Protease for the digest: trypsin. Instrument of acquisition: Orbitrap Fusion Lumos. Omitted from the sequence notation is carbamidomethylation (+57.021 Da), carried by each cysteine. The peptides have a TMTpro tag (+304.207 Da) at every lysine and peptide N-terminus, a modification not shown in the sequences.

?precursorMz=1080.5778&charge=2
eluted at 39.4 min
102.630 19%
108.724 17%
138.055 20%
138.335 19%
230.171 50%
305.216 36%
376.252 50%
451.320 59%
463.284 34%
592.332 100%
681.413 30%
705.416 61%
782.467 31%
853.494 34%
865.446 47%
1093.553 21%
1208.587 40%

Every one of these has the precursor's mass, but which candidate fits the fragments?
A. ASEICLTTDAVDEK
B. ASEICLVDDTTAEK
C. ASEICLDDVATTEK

Answer: C, ASEICLDDVATTEK. b and y ion matches: 6 for A, 7 for B and 11 for C.

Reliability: 99%
Peaks accounted for: 305.22 (tag ion), 376.25 (b1), 451.32 (y1), 463.28 (b2), 592.33 (b3), 681.41 (y3), 705.42 (b4), 782.47 (y4), 853.49 (y5), 865.45 (b5), 1093.55 (b7), 1208.59 (b8)